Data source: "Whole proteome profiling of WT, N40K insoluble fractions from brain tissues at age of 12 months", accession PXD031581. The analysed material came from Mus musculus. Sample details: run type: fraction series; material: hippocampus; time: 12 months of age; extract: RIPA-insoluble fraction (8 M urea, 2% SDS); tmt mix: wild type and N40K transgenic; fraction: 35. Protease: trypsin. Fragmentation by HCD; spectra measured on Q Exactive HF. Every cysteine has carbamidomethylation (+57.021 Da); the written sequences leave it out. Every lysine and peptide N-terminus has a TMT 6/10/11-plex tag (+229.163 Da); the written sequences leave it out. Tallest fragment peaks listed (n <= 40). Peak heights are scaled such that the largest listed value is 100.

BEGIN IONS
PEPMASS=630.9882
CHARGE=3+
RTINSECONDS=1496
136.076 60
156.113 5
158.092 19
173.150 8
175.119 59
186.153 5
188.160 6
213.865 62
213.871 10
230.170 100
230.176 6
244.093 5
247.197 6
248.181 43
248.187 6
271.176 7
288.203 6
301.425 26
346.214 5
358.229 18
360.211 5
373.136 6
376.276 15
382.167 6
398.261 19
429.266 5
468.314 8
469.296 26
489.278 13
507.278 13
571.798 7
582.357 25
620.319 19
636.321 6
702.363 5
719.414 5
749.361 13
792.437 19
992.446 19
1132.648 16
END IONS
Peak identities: 136.076 -> imm. Y; 158.092 -> y1-NH3; 175.119 -> y1; 230.170 -> cleaved tag; 271.176 -> y2-NH3; 288.203 -> y2; 360.211 -> b4-NH3^2; 373.136 -> NEE internal; 468.314 -> b2-NH3; 489.278 -> y4; 507.278 -> b6^2; 571.798 -> b7^2; 582.357 -> b3-NH3; 620.319 -> y5; 636.321 -> b8^2; 719.414 -> b4-NH3; 749.361 -> y6; 992.446 -> y8
Candidate: VRNHYNEEMSNLR (confidence 0.99)
Mods: only the fixed ones
Calculated monoisotopic mass: 1889.9369 Da
Intensity explained: 55%
Bonds covered: 7 of 12
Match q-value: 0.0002
Residues whose order the peaks leave open: V1-Y5, S10-N11